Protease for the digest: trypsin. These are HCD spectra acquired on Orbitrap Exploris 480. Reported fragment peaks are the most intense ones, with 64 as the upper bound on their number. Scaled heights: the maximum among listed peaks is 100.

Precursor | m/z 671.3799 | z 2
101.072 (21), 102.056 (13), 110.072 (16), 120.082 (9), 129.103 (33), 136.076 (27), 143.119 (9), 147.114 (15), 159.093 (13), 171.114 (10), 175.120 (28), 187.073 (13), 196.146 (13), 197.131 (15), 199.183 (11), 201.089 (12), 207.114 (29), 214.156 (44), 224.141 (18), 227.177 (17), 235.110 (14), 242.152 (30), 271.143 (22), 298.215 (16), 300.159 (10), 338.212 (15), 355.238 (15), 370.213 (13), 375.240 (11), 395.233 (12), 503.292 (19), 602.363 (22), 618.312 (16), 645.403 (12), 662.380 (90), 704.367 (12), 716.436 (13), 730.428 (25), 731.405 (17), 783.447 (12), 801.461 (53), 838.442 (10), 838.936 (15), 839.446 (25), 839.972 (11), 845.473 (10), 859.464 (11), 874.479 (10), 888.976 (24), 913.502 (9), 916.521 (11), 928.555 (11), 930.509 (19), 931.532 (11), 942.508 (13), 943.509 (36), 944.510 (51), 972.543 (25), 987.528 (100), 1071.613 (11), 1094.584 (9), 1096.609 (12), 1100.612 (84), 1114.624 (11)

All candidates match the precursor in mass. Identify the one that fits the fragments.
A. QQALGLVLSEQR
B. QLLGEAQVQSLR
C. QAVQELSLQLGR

Candidate B, QLLGEAQVQSLR. The matched b and y ions number 2 for A, 11 for B and 1 for C.

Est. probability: 99%
Peak assignments: 987.528 [y9], 662.380 [prec-H2O(2+)], 1100.612 [y10], 801.461 [y7], 214.156 [a2], 242.152 [b2], 175.120 [y1], 730.428 [y6], 602.363 [y5], 101.072 [a1], 503.292 [y4], 930.509 [y8], 224.141 [b2-H2O], 227.177 [internal LL], 355.238 [b3], 338.212 [b3-NH3], 102.056 [imm E], 395.233 [b4-NH3], 201.089 [internal EA], 783.447 [y7-H2O], 199.183 [internal LL-CO], 375.240 [y3], 300.159 [internal LGE], 171.114 [internal LG], 143.119 [internal LG-CO]
Likely also present: ADVLKAQGLAEAEAVEAKAK (3+), giving 147.114 [y1], 187.073 [b2], 716.436 [y7], 845.473 [y8], 916.521 [y9], 1096.609 [b11]